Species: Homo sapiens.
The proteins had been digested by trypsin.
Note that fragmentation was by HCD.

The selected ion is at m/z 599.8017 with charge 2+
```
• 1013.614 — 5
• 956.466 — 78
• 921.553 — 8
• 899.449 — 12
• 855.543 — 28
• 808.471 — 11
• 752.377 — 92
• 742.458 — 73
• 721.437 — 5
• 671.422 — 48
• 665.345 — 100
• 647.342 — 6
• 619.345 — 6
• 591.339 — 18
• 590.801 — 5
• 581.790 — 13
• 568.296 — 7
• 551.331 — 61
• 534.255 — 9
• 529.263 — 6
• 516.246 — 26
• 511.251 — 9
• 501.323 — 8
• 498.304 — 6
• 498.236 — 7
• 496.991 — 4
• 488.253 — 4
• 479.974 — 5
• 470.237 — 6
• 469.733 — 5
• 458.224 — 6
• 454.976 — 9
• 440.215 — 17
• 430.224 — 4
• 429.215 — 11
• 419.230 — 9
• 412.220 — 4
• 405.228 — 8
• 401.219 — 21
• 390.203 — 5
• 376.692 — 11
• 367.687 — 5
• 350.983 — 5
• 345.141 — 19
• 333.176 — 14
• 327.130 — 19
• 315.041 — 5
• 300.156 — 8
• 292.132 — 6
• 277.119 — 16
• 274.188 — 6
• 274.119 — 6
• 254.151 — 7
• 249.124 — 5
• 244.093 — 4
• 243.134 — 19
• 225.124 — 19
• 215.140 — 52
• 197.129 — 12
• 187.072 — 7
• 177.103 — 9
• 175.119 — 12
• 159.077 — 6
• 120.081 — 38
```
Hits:
1. ELGFSPYMVR (0.99)
PTMs: none; Chemical formula: C55H83N13O15S; Monoisotopic mass: 1197.5852 Da; Precursor mass error: +3.0 ppm; Backbone bonds with an ion: 8 of 9; Source protein: Probable G-protein coupled receptor 156 (GPR156, Q8NFN8); Taxon: Homo sapiens; Observed mass: 1197.589 Da
Peaks accounted for:
mz,ion
120.08,Imm-F
175.12,y1
215.14,a2
225.12,b2-H2O
243.13,b2
274.12,internal-GFS-H2O
274.19,y2
292.13,internal-GFS
300.16,b3
333.18,y5 2+
367.69,y6-H2O 2+
376.69,y6 2+
405.23,y3
429.22,b4-H2O
469.73,y8-H2O 2+
470.24,y8-H2O 2+ 13C
516.25,b5-H2O
534.26,b5
568.30,y4
590.80,precursor-H2O 2+
665.35,y5
752.38,y6
899.45,y7
956.47,y8